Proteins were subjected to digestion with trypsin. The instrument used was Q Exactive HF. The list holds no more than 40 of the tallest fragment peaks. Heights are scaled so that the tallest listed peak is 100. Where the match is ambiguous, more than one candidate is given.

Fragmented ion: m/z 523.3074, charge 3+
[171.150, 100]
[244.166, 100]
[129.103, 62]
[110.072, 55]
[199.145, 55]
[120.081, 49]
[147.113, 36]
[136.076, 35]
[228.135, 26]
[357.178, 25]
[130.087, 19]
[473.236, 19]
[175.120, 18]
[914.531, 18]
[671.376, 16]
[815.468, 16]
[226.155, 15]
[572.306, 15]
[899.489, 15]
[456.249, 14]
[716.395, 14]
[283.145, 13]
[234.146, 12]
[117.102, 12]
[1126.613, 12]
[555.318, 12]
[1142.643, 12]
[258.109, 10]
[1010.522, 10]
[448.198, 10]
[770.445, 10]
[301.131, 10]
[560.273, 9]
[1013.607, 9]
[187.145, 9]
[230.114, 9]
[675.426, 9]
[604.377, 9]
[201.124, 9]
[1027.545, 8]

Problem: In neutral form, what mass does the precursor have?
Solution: 1566.900 Da, from (m/z − 1.00728) × 3.

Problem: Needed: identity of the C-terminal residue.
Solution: Lysine, written K.

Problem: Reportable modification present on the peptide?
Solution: No, none.

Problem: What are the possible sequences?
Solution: VVVQEVVVTQKDPK 0.99

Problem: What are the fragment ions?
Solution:
  129.103 y1-H2O
  130.087 y1-NH3
  147.113 y1
  171.150 a2
  199.145 b2
  201.124 internal-VT
  226.155 y2-H2O
  228.135 internal-VQ
  230.114 internal-TQ
  244.166 y2
  258.109 internal-QE
  357.178 internal-VQE
  456.249 internal-VVQE
  473.236 internal-TQKD
  555.318 b5
  716.395 y6
  815.468 y7
  914.531 y8
  1013.607 y9
  1142.643 y10

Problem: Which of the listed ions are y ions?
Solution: y1, y2, y6, y7, y8, y9 and y10.

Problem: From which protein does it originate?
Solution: Envoplakin (EVPL, Q92817), residues 1370 to 1383.

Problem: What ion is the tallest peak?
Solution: Identity of m/z 171.150: a2 - the first 2 residues (VV), charge 1+, minus CO.

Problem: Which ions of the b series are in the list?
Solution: b2 and b5.